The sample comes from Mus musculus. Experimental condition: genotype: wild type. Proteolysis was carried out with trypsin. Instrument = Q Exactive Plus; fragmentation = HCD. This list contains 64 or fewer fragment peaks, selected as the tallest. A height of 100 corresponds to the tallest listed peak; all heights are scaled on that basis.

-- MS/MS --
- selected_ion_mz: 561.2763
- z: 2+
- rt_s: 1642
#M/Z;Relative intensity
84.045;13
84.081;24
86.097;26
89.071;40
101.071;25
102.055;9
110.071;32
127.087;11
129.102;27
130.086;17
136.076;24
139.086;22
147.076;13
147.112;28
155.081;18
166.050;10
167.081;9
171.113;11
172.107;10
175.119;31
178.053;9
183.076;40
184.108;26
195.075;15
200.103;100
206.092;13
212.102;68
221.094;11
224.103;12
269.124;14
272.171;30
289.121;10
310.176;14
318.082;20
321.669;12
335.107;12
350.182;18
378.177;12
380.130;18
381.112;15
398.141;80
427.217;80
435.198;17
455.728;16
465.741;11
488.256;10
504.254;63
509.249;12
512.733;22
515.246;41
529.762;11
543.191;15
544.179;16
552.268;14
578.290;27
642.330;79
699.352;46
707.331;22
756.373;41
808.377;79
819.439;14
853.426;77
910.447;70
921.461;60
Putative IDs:
1) (+57.02)-GPGPGGPGGAGGAR, probability 80%
Observed mass: 1120.538 Da
Marked peaks: 175.12 is y1, 488.26 is y6, 642.33 is y8, 321.67 is y8(2+), 699.35 is y9, 350.18 is y9(2+), 756.37 is y10, 853.43 is y11, 427.22 is y11(2+), 910.45 is y12, 455.73 is y12(2+), 504.25 is y13(2+), 212.10 is b2, 269.12 is b3, 184.11 is a2, 552.27 is prec-H2O(2+)